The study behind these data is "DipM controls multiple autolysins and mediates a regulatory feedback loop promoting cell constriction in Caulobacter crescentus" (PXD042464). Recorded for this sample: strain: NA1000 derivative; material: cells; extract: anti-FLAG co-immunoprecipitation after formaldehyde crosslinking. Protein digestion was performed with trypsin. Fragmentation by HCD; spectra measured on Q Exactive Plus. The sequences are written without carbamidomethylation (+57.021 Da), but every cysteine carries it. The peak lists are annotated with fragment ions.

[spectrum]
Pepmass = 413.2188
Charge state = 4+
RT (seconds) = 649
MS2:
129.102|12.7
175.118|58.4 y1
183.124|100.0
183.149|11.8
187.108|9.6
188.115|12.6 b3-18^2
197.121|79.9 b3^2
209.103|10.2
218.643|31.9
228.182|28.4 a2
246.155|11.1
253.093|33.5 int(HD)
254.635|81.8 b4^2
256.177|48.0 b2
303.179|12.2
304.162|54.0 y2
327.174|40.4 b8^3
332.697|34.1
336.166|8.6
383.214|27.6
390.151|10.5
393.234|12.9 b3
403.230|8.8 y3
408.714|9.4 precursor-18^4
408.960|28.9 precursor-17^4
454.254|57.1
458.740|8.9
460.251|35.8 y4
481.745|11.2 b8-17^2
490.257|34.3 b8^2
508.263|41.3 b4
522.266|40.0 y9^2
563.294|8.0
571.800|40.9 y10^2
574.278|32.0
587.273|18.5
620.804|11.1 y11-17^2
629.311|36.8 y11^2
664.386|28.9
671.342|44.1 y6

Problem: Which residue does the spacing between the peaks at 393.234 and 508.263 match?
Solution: The observed gap, 115.029, agrees with the residue mass of aspartate (D), 115.027.

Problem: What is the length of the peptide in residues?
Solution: Peptide length = 14 residues.

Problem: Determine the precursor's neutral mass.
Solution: Applying (m/z − 1.00728) × 4 yields 1648.846 Da.

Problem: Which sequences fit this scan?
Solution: {"RVHDVTRDPNGVER": "99%"}